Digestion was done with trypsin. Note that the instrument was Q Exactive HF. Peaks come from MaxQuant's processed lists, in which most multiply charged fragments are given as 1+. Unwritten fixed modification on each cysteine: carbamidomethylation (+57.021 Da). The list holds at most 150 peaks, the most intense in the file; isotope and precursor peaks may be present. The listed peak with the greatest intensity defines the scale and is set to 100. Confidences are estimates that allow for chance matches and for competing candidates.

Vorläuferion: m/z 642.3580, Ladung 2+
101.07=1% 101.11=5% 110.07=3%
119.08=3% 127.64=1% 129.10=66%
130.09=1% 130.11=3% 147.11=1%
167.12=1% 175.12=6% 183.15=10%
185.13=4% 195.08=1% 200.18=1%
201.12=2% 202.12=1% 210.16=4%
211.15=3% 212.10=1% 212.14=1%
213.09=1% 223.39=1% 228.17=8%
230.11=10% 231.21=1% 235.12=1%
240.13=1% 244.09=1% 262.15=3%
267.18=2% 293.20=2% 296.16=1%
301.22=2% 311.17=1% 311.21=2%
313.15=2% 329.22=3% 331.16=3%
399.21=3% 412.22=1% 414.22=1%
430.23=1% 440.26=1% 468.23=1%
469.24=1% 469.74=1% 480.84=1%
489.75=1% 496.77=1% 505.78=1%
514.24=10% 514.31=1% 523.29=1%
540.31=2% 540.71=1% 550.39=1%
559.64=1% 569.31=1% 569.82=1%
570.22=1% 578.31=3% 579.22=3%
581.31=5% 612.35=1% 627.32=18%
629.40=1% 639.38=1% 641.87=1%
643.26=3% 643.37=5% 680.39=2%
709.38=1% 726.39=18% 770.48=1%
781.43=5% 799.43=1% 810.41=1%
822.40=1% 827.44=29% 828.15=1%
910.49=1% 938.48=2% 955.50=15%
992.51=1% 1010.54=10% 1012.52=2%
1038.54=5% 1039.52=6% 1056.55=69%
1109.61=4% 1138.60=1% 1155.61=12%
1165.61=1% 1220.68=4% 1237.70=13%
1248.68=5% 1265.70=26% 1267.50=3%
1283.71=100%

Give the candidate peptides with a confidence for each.
KVTQTVLS[Formyl]HSR - 0.90

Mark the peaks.
parent 1283.71, y9 1056.55, y7 827.44, y6 726.39, y5 627.32, y8 955.50, y10 1155.61, int TQ 230.11, y4 514.24, b2 228.17, y9-NH3 1039.52, y1 175.12, y9-H2O 1038.54, a1 101.11, b10 1109.61, b2-H2O 210.16, y3 399.21, b3 329.22, int TQT 331.16, b2-NH3 211.15, y10(2+) 578.31, y2 262.15, immonium H 110.07, int VT 201.12, a3 301.22, y8-NH3 938.48, int TQT-H2O 313.15, b3-H2O 311.21, b5-H2O 540.31, b4-NH3 440.26, y8-NH3(2+) 469.74, a2 200.18, int TQ-H2O 212.10, y7(2+) 414.22, y10-H2O(2+) 569.31, immonium Q 101.07, y7-NH3 810.41, int VTQT 430.23, b7 770.48, b6-H2O 639.38, int TQ-CO 202.12, y10-NH3 1138.60